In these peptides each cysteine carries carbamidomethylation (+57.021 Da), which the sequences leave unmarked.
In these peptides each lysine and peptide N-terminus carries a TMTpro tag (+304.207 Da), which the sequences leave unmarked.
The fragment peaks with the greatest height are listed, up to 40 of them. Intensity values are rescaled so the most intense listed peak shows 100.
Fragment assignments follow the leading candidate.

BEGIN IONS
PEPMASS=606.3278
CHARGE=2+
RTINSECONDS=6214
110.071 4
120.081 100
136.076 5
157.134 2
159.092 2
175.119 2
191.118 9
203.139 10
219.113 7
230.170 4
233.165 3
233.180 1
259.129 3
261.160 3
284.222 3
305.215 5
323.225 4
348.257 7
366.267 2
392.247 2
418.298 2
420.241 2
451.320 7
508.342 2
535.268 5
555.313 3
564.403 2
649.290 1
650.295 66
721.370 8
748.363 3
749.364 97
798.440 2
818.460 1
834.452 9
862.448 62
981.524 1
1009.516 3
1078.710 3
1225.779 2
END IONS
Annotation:
y2: 203.139
b1: 420.241
b2: 535.268
b3: 650.295
b4: 749.364
b5: 862.448
b6: 1009.516
a1: 392.247
a4: 721.370
a5: 834.452
a6: 981.524
internal FA-CO: 191.118
internal FA: 219.113
internal LF-CO: 233.165
internal LF: 261.160
imm(F): 120.081
intact tag: 305.215
Proposed peptide: DDDVLFAL (prob. 0.99)
Modifications: only the fixed ones
Chemical formula: C49[13C]7H87N9[15N]2O18
Monoisotopic mass: 1210.6406 Da
Mass error: +0.4 ppm
Bond coverage: 6 of 7
Protein: Target of myb1 homolog (Chicken) (Tom1, Q5XI21)
Location: 485-492
Order not shown by the fragments: A7-L8

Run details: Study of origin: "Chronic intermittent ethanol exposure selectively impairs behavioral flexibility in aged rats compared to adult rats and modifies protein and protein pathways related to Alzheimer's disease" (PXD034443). In terms of species, the sample is from Rattus norvegicus. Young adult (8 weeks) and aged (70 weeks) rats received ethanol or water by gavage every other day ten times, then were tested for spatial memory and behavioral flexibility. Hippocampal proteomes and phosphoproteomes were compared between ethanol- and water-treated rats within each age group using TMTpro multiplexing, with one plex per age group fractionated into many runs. Recorded for this sample: material: hippocampus; time: young adult (8 weeks old at start); tmt mix: ethanol gavage and water gavage rats; fraction: 13. Protein cleavage by trypsin. The data come from Q Exactive HF.